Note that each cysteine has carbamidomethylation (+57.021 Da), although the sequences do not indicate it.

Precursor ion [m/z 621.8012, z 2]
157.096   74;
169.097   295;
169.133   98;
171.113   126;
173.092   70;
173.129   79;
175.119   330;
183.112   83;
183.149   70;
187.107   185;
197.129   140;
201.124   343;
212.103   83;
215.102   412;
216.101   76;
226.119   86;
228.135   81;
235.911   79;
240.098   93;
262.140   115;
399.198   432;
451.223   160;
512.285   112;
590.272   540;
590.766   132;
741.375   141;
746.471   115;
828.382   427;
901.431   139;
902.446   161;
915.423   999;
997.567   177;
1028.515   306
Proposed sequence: VDISSNDIHDK
Probability: 0.99
Monoisotopic mass: 1241.5888 Da
Error: -0.8 ppm
Explained intensity: 52%
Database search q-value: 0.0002
Order not shown by the fragments: V1-D2, S5-D7, D10-K11
Peak identities:
915.42  y8
399.20  y3
828.38  y7
215.10  b2
201.12  internal-IS
1028.52  y9
187.11  a2
262.14  y2
512.29  y4
183.11  internal-IS-H2O
173.13  internal-IS-CO

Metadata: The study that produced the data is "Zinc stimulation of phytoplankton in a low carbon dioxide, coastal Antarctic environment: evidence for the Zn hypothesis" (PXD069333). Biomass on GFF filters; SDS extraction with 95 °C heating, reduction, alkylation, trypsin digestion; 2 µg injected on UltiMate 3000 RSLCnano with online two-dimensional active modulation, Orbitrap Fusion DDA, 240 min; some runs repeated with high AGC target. Digestion enzyme: trypsin. The data come from Orbitrap Fusion.